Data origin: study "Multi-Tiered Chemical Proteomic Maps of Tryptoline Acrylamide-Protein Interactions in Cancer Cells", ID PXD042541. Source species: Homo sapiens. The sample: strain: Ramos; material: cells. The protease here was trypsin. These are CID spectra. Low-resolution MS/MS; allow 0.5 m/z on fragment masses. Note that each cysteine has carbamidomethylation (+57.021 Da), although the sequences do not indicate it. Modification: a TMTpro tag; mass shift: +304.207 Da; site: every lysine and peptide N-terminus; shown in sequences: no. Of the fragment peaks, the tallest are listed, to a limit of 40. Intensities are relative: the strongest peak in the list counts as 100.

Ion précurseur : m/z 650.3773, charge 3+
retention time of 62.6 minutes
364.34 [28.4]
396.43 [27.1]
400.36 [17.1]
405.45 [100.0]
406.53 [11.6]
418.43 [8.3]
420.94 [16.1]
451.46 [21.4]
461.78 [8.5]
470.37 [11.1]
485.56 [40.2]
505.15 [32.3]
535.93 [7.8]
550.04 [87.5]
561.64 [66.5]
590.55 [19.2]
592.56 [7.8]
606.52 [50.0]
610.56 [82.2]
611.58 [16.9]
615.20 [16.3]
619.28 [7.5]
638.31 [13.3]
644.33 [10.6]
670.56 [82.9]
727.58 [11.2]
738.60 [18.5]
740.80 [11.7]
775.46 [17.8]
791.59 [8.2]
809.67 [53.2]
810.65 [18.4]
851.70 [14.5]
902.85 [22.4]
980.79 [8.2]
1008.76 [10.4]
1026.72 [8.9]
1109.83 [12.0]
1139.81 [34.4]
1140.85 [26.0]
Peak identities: y3 +PQR 400.36, y5 +PL 610.56, y6 +Q 738.60, y7 +L 851.70, y8 +E 980.79, y9 +E 1109.83, b3 +TLA 590.55, b4 +H 727.58, b4(2+) 364.34, b5(2+) +L 420.94, b6(2+) +E 485.56, b7(2+) +E 550.04, b8(2+) +L 606.52, b9(2+) +Q 670.56, b11(2+) +PL 775.46, y5-H2O 592.56, y5 iso1 611.58
Candidate peptides: {"TLAHLEELQPLPQR": "99%"}
Modified residues: only the fixed ones
Formula: C81[13C]7H146N22[15N]2O25
Theoretical neutral mass: 1948.1067 Da
Matched intensity: 50%
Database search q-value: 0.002
Order not shown by the fragments: T1-A3, P10-L11, P12-R14